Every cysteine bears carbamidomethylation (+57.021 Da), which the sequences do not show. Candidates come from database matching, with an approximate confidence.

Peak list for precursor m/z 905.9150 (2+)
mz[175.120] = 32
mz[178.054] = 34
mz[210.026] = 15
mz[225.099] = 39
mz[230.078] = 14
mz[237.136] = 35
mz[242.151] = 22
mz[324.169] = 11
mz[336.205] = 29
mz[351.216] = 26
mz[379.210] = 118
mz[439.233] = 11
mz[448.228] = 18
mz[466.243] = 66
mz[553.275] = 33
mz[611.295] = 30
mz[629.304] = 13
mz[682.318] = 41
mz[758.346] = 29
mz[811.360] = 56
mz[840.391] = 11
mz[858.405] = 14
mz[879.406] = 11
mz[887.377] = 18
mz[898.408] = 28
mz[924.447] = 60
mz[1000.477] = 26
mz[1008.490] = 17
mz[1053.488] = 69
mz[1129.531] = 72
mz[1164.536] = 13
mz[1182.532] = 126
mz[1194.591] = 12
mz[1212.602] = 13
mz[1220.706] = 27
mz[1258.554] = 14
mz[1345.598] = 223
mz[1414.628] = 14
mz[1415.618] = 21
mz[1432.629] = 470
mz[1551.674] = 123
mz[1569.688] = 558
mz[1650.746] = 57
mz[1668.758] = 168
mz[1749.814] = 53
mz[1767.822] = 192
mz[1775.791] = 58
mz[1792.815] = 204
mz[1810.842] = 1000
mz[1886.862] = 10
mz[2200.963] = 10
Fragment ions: 175.120 = y1+ | 439.233 = y3+ | 553.275 = y4+ | 682.318 = y5+ | 811.360 = y6+ | 924.447 = y7+ | 1053.488 = y8+ | 1182.532 = y9+ | 1345.598 = y10+ | 1432.629 = y11+ | 1569.688 = y12+ | 1668.758 = y13+ | 242.151 = b2+ | 379.210 = b3+ | 466.243 = b4+ | 629.304 = b5+ | 758.346 = b6+ | 1000.477 = b8+ | 1129.531 = b9+ | 1258.554 = b10+ | 1414.628 = y11-H2O+ | 1551.674 = y12-H2O+ | 1650.746 = y13-H2O+ | 448.228 = b4-H2O+ | 611.295 = b5-H2O+ | 351.216 = a3+ | 1810.842 = prec+ | 225.099 = internal HS | 237.136 = internal VH | 324.169 = internal VHS
Interpretation: (carb)-VVHSYEELEENYTR (prob. 0.85)
PTMs: carbamylation on the N-terminus
Molecular formula: C78H115N21O29
Theoretical neutral mass: 1809.8170 Da
Precursor error: -0.8 ppm
Share of listed intensity explained: 82%
Bonds covered: 12 of 13
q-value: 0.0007
Neutral mass: 1809.815 Da
Order taken from the database: Y12-T13

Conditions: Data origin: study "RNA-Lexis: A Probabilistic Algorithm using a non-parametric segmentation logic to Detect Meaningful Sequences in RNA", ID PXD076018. Organism of origin: Homo sapiens. Enzymatic digestion was performed using trypsin. The data come from Orbitrap Exploris 480. Charge deconvolution was applied to those fragments whose charge was readable.